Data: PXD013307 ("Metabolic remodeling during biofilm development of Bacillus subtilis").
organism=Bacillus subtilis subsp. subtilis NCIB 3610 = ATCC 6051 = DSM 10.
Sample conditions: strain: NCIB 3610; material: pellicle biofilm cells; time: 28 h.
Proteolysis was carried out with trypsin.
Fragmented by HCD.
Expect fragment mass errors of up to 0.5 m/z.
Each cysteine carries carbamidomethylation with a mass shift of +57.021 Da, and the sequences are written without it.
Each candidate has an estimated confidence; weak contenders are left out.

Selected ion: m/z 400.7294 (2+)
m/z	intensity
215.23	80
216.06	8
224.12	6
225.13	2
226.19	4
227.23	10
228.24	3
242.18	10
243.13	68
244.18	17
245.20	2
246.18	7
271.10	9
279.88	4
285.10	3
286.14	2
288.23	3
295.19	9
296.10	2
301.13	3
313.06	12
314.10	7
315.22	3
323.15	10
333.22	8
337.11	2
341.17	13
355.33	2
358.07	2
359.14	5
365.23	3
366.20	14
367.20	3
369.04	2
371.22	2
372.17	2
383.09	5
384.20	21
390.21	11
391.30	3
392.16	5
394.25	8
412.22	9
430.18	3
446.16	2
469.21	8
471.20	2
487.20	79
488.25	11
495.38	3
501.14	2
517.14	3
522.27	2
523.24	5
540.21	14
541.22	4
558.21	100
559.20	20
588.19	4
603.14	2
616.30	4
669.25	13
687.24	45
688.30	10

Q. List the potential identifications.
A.
#1 LEAPGSVK, secure

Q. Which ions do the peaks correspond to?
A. 215.23 = a2+, 243.13 = b2+, 246.18 = y2+, 333.22 = y3+, 372.17 = y4-H2O+, 390.21 = y4+, 391.30 = y4+ iso1, 469.21 = y5-H2O+, 487.20 = y5+, 488.25 = y5+ iso1, 540.21 = y6-H2O+, 558.21 = y6+, 559.20 = y6+ iso1, 669.25 = y7-H2O+, 687.24 = y7+, 688.30 = y7+ iso1

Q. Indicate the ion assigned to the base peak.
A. The identity of the m/z 558.21 peak is y6+: the last 6 residues (APGSVK), charge 1+.

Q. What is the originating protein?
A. Uncharacterized HTH-type transcriptional regulator YezE (yezE, Q7WY76), residues 74 to 81.

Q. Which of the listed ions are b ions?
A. b2.

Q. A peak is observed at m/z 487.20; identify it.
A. The signal at m/z 487.20 is annotated y5+: the last 5 residues (PGSVK), charge 1+.